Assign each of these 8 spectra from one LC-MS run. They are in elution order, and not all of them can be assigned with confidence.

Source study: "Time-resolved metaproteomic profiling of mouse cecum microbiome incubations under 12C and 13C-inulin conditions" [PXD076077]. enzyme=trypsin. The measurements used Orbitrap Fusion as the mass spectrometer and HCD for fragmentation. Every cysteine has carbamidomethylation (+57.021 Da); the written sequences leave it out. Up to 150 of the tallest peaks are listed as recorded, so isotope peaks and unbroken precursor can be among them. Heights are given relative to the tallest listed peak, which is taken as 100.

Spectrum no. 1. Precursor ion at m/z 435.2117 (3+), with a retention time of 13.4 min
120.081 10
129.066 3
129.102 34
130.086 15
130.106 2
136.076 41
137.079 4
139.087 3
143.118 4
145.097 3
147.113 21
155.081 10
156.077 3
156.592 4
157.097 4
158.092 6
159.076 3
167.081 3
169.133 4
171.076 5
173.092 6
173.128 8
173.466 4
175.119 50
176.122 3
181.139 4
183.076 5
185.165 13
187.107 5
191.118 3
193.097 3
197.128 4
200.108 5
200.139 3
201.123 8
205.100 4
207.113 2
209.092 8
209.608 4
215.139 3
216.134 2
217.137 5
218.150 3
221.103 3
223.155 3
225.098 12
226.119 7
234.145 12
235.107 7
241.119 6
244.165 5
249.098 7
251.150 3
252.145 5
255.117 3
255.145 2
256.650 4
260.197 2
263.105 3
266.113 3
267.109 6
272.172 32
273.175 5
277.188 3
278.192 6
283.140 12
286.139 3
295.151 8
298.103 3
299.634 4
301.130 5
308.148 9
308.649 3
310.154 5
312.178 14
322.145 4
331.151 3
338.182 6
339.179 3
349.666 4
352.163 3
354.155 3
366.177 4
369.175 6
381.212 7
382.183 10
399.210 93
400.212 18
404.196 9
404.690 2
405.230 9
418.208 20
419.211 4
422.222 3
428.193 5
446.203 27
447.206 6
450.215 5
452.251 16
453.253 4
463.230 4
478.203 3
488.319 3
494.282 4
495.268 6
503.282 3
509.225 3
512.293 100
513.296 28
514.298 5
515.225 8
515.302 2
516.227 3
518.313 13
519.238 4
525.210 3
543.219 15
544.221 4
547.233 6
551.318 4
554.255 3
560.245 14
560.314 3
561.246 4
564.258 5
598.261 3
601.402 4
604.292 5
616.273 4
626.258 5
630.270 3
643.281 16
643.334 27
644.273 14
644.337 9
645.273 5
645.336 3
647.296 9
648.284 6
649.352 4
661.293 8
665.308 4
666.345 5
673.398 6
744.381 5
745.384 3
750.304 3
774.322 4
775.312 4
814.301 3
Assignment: KN[-17.0265]GYNTMISHR - 0.65; KNGYN[-17.0265]TMISHR - 0.10
Fragment annotation, taking the likeliest candidate: 136.08 is immonium Y, 137.08 is immonium Y iso1, 156.59 is y2++, 158.09 is y1-NH3, 173.13 is internal IS-CO, 175.12 is y1, 176.12 is y1 iso1, 200.11 is y3++, 201.12 is internal IS, 209.09 is b2-NH3, 225.10 is internal SH, 226.12 is b2, 255.15 is a3, 256.65 is y4++, 266.11 is b3-NH3, 283.14 is b3, 295.15 is y2-NH3, 312.18 is y2, 322.15 is b6-H2O++, 331.15 is b6++, 338.18 is internal ISH, 382.18 is y3-NH3, 399.21 is y3, 400.21 is y3 iso1, 418.21 is a4, 419.21 is a4 iso1, 428.19 is b4-H2O, 446.20 is b4, 447.21 is b4 iso1, 494.28 is y4-H2O, 495.27 is y4-NH3, 512.29 is y4, 513.30 is y4 iso1, 514.30 is y4 iso2, 515.30 is y4 iso3, 543.22 is b5-NH3, 544.22 is b5-NH3 iso1, 560.25 is b5, 561.25 is b5 iso1, 643.28 is b6-H2O, 643.33 is y5, 644.27 is b6-NH3, 644.34 is y5 iso1, 645.27 is b6-NH3 iso1, 645.34 is y5 iso2, 661.29 is b6, 744.38 is y6, 745.38 is y6 iso1, 774.32 is b7-H2O, 775.31 is b7-NH3

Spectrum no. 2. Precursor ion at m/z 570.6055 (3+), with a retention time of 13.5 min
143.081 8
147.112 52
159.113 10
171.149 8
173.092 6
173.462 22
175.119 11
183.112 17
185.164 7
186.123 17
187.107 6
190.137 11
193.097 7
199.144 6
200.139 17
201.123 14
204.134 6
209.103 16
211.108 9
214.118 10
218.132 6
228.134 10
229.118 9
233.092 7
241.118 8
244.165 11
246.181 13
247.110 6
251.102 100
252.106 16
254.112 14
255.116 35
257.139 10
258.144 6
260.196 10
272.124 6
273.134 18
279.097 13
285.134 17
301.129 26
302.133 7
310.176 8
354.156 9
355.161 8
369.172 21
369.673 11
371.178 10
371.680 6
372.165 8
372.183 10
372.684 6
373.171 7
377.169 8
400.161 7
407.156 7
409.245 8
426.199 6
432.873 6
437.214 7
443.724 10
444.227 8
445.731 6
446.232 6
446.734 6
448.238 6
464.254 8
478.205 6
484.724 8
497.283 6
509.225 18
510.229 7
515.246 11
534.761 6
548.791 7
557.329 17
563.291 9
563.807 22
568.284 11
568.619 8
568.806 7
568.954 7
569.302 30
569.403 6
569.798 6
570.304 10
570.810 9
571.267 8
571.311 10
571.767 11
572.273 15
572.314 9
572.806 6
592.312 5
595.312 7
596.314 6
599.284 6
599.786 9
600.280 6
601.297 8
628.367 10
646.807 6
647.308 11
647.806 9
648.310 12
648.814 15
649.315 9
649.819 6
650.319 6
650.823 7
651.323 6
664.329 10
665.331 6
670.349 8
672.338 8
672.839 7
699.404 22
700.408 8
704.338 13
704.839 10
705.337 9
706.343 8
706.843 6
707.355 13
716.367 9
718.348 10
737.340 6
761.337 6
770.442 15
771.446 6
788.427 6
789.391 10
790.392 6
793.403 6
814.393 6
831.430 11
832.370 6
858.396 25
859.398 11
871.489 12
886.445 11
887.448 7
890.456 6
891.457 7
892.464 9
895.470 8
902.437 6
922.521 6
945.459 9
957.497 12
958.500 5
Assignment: HYAHIDAP[+15.9949]GHADYVK - 0.60
Fragment annotation: 147.11 is y1, 246.18 is y2, 255.12 is b4++, 273.13 is a2, 301.13 is b2, 302.13 is b2 iso1, 354.16 is b3-H2O, 369.17 is b6++, 369.67 is b6++ iso1, 372.17 is b3, 409.25 is y3, 437.21 is internal AHID, 509.23 is b4, 510.23 is b4 iso1, 595.31 is y5, 601.30 is y11++, 737.34 is b6, 789.39 is y7, 790.39 is y7 iso1, 902.44 is y8

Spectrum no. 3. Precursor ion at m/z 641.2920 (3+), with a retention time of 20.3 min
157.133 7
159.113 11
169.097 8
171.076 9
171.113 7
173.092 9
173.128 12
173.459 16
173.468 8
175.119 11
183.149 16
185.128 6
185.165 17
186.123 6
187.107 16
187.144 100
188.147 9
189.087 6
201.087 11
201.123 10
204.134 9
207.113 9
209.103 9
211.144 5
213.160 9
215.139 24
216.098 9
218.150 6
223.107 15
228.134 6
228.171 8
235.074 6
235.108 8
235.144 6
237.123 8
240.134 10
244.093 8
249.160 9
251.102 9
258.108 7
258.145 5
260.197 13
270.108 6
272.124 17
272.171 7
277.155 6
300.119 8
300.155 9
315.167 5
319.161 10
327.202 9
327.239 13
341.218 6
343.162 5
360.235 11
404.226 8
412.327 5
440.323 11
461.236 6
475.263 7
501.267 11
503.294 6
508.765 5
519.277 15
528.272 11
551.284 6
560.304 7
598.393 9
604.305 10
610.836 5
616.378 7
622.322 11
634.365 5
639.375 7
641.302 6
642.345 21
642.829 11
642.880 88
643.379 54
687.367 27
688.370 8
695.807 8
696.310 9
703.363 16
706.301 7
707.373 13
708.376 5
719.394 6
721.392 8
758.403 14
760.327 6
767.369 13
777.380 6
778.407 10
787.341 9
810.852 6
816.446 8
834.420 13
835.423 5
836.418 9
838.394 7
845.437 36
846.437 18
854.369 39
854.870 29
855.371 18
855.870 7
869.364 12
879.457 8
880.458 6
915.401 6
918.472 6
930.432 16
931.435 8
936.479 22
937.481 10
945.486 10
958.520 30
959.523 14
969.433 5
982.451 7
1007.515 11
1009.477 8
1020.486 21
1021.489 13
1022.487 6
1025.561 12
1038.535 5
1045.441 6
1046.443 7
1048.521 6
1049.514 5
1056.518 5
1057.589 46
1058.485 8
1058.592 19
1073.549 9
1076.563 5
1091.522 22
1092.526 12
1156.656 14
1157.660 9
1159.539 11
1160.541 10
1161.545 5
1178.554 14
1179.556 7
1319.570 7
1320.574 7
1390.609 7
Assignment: TISTEACTQYYEDGRK - 0.99
Fragment annotation: 187.14 is a2, 188.15 is a2 iso1, 215.14 is b2, 360.24 is y3, 475.26 is y4, 604.31 is y5, 695.81 is y11++, 696.31 is y11++ iso1, 760.33 is y12++, 767.37 is y6, 810.85 is y13++, 854.37 is y14++, 854.87 is y14++ iso1, 855.37 is y14++ iso2, 855.87 is y14++ iso3, 930.43 is y7, 931.44 is y7 iso1, 1058.49 is y8, 1159.54 is y9, 1160.54 is y9 iso1, 1161.55 is y9 iso2, 1319.57 is y10, 1320.57 is y10 iso1, 1390.61 is y11

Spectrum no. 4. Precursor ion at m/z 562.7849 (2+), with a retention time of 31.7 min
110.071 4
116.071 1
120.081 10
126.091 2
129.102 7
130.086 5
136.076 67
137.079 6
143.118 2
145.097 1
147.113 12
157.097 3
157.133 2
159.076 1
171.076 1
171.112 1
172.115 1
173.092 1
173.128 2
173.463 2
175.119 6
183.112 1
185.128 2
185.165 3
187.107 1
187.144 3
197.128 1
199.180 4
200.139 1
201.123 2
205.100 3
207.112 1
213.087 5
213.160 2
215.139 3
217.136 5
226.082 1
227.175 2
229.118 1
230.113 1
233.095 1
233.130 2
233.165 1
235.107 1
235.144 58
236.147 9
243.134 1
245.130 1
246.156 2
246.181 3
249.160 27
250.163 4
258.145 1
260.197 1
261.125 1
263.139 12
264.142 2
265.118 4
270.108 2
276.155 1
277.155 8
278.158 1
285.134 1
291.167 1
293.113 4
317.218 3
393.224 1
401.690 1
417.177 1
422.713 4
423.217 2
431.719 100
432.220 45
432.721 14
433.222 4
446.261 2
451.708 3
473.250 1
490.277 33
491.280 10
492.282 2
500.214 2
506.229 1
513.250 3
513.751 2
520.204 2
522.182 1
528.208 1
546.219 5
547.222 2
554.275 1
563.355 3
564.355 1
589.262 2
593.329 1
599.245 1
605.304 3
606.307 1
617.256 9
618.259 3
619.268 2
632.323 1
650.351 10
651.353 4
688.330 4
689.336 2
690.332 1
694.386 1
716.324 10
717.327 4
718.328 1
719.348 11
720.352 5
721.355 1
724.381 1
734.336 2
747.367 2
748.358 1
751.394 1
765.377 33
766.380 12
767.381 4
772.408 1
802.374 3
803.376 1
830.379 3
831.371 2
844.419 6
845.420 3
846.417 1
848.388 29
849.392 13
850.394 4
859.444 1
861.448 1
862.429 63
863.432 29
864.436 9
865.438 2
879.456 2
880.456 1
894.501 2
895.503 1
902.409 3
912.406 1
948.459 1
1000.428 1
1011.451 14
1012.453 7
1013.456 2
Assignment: VYPN[+0.9840]GFEAVK - 0.99
Fragment annotation: 120.08 is immonium F, 129.10 is y1-H2O, 130.09 is y1-NH3, 136.08 is immonium Y, 137.08 is immonium Y iso1, 143.12 is internal AV-CO, 147.11 is y1, 171.11 is internal AV, 213.09 is internal PN[+0.9840], 233.13 is internal YP-CO, 235.14 is a2, 236.15 is a2 iso1, 245.13 is b2-H2O, 246.18 is y2, 261.13 is internal YP, 263.14 is b2, 264.14 is b2 iso1, 270.11 is internal PN[+0.9840]G, 317.22 is y3, 417.18 is internal PN[+0.9840]GF, 422.71 is y8-H2O++, 423.22 is y8-H2O++ iso1, 431.72 is y8++, 432.22 is y8++ iso1, 432.72 is y8++ iso2, 433.22 is y8++ iso3, 446.26 is y4, 513.25 is y9++, 513.75 is y9++ iso1, 546.22 is internal PN[+0.9840]GFE, 547.22 is internal PN[+0.9840]GFE iso1, 554.28 is prec-NH3++, 593.33 is y5, 617.26 is internal PN[+0.9840]GFEA, 618.26 is internal PN[+0.9840]GFEA iso1, 619.27 is internal PN[+0.9840]GFEA iso2, 650.35 is y6, 651.35 is y6 iso1, 747.37 is y7-H2O, 765.38 is y7, 766.38 is y7 iso1, 767.38 is y7 iso2, 844.42 is y8-H2O, 845.42 is y8-H2O iso1, 846.42 is y8-H2O iso2, 862.43 is y8, 863.43 is y8 iso1, 864.44 is y8 iso2, 865.44 is y8 iso3

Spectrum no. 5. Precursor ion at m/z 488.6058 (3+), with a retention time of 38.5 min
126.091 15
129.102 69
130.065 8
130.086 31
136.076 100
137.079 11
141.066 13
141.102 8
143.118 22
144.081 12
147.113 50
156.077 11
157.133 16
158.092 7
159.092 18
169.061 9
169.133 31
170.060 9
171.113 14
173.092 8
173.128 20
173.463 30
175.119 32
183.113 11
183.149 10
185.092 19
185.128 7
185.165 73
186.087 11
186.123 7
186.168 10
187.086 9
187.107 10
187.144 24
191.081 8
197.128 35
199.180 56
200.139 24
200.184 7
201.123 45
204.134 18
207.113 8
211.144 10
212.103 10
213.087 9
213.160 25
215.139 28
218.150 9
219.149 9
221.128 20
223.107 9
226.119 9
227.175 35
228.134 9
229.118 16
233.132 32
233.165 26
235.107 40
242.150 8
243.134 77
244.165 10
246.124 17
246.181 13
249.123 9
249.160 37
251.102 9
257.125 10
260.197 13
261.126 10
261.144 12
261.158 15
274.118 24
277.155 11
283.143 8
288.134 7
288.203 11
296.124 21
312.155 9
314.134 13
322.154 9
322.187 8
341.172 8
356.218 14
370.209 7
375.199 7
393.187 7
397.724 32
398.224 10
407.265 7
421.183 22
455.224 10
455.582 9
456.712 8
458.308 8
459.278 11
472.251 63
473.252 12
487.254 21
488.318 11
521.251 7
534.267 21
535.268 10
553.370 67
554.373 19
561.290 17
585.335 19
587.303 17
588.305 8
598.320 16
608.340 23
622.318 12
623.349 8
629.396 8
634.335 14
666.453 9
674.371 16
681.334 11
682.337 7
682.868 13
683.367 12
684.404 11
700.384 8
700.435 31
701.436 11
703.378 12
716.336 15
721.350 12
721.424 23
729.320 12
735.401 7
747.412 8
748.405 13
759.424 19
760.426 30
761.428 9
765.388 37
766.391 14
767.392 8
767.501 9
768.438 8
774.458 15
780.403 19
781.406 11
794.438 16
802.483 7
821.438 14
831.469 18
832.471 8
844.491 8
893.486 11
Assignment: VPADHIFVLPNNK - 0.99
Fragment annotation: 129.10 is y1-H2O, 130.09 is y1-NH3, 147.11 is y1, 169.13 is a2, 197.13 is b2, 261.16 is y2, 375.20 is y3, 455.22 is y4-NH3, 455.58 is y12+++, 472.25 is y4, 473.25 is y4 iso1, 585.34 is y5, 682.87 is y12++, 683.37 is y12++ iso1, 684.40 is y6, 780.40 is b7, 781.41 is b7 iso1, 831.47 is y7, 832.47 is y7 iso1

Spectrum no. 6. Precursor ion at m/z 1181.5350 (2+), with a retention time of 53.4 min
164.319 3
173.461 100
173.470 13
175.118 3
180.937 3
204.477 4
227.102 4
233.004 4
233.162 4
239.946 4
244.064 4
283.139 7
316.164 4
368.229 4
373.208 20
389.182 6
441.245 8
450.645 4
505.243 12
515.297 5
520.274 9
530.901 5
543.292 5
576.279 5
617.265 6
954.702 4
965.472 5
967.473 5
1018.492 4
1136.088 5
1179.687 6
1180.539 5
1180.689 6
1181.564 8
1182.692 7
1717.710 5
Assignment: FPANITNCSNNYGPYQFPEK picked at isotope +1 - 0.90
Fragment annotation: 316.16 is b3, 373.21 is y3, 515.30 is a5, 520.27 is y4, 543.29 is b5, 965.47 is y8, 1717.71 is y14

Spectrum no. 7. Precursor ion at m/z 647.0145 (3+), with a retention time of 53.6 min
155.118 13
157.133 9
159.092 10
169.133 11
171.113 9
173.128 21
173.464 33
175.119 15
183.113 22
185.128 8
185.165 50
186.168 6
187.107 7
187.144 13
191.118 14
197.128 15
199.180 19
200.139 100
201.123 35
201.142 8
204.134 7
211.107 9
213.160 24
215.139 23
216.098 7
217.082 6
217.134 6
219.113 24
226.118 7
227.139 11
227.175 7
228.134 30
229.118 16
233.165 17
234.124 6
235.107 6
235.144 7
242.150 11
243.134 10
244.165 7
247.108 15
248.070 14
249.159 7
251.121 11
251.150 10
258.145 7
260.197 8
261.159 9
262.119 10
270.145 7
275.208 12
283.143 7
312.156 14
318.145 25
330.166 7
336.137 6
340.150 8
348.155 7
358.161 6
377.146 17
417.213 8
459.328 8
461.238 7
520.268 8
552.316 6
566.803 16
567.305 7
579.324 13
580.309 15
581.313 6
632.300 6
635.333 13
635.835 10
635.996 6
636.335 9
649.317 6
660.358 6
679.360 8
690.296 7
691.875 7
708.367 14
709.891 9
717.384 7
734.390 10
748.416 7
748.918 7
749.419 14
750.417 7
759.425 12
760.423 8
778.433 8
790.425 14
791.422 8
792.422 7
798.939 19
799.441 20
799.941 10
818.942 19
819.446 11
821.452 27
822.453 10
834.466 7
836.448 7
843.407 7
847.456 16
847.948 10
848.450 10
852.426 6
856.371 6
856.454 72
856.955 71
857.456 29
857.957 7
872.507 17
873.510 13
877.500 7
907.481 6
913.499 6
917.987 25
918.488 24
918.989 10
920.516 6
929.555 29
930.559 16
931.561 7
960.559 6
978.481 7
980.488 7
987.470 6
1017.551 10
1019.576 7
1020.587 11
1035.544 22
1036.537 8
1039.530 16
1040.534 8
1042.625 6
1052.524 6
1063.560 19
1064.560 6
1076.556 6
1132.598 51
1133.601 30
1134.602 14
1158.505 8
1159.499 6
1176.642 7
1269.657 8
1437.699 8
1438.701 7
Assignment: NLDTLLHPQFDATALKAA - 0.90
Fragment annotation: 200.14 is a2, 201.14 is a2 iso1, 211.11 is b2-NH3, 228.13 is b2, 312.16 is internal LDT-H2O, 330.17 is internal LDT, 566.80 is y11++, 567.31 is y11++ iso1, 635.33 is y12++, 635.84 is y12++ iso1, 636.34 is y12++ iso2, 691.88 is y13++, 748.42 is y14++, 748.92 is y14++ iso1, 790.43 is y15-NH3++, 798.94 is y15++, 799.44 is y15++ iso1, 799.94 is y15++ iso2, 847.46 is y16-H2O++, 856.45 is y16++, 856.96 is y16++ iso1, 857.46 is y16++ iso2, 857.96 is y16++ iso3, 907.48 is y9, 1035.54 is y10, 1132.60 is y11, 1133.60 is y11 iso1, 1134.60 is y11 iso2, 1269.66 is y12

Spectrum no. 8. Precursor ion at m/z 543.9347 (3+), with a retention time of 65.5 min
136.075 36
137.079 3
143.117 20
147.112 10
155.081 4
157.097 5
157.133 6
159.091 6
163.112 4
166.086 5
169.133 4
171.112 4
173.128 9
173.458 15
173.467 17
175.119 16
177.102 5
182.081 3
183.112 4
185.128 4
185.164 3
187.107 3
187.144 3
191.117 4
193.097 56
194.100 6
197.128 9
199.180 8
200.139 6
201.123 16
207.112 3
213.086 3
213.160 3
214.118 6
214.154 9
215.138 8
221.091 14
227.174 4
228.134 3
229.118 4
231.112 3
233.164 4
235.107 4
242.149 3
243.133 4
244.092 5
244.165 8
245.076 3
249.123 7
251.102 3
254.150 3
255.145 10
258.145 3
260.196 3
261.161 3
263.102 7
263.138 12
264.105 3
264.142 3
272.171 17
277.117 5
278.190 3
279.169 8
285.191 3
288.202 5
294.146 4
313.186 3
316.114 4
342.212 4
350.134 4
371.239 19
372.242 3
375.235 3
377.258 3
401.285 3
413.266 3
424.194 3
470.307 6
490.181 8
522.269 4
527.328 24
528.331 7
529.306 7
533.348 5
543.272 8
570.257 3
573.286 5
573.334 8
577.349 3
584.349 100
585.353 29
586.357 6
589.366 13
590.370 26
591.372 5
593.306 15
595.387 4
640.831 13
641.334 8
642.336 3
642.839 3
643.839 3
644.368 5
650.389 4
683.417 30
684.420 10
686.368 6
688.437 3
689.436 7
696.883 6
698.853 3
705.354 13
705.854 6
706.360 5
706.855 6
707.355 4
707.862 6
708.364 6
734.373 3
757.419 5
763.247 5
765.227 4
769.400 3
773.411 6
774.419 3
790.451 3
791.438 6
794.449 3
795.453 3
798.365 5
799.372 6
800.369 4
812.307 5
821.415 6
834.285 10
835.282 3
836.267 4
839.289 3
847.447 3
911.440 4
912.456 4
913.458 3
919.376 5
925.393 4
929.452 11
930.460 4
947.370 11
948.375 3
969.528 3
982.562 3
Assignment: GYEFEDAIVGGVVPR plus a sodium ion in place of a proton (+21.982 Da), site not determined - 0.90
Fragment annotation: 136.08 is immonium Y, 137.08 is immonium Y iso1, 157.10 is internal VG, 157.13 is internal AI-CO, 169.13 is internal VP-CO, 175.12 is y1, 185.13 is internal AI, 185.16 is internal IV-CO, 193.10 is a2, 194.10 is a2 iso1, 197.13 is internal VP, 213.16 is internal IV, 214.12 is internal VGG, 221.09 is b2, 249.12 is internal EF-CO, 255.15 is y2-NH3, 272.17 is y2, 277.12 is internal EF, 313.19 is internal VGGV, 342.21 is y7++, 350.13 is b3, 371.24 is y3, 372.24 is y3 iso1, 470.31 is y4, 527.33 is y5, 528.33 is y5 iso1, 584.35 is y6, 585.35 is y6 iso1, 586.36 is y6 iso2, 640.83 is y12++, 641.33 is y12++ iso1, 683.42 is y7, 684.42 is y7 iso1, 705.35 is y13++, 705.85 is y13++ iso1, 706.36 is y13++ iso2, 706.86 is y13++ iso3, 763.25 is b6, 834.29 is b7, 835.28 is b7 iso1, 919.38 is a8, 947.37 is b8, 948.38 is b8 iso1, 982.56 is y10